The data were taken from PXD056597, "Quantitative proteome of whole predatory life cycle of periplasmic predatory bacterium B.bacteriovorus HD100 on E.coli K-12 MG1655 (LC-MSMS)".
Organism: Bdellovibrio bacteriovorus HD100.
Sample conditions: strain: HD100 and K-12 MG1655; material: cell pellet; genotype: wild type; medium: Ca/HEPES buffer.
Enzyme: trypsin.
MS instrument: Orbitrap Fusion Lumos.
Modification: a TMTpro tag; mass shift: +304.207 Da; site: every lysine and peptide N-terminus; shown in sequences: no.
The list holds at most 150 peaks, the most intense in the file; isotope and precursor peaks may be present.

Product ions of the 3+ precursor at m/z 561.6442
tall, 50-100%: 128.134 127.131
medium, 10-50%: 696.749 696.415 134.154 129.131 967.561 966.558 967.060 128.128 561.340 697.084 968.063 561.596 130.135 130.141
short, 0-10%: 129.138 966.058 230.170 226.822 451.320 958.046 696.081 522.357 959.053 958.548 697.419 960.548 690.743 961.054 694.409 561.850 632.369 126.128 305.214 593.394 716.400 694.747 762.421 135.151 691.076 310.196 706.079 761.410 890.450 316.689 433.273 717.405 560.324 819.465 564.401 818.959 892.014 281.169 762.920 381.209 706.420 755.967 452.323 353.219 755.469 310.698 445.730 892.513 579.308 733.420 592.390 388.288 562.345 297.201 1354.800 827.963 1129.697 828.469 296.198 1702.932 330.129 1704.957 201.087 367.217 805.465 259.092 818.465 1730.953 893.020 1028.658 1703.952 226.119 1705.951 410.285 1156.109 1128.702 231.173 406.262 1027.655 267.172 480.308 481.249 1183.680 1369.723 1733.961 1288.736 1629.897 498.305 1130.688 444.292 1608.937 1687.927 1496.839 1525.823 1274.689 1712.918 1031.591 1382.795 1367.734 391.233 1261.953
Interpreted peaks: 451.320 y1 +K; 522.357 y2 +A; 593.394 y3 +A; 297.201 y3(2+); 433.273 b1 +Q; 632.369 b3 +QA; 761.410 b4 +E; 890.450 b5 +E; 733.420 a4; 305.214 intact tag; 126.128 tag reporter; 127.131 tag reporter; 128.128 tag reporter; 128.134 tag reporter; 129.131 tag reporter; 129.138 tag reporter; 130.135 tag reporter; 130.141 tag reporter; 134.154 tag reporter; 135.151 tag reporter; 452.323 y1 iso1
Shortlist: {"QQAEEAEAAK": "good"}
Molecular formula: C59[13C]14H121N15[15N]4O25 | Calculated monoisotopic mass: 1681.9132 Da | Explained intensity: 48% | Backbone bonds with an ion: 7 of 9 | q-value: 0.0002 | Protein: EcxA zinc-binding domain-containing protein (Bd3137, Q6MIL8) | Species: Bdellovibrio bacteriovorus | Order not shown by the fragments: Q2-A3, A6-E7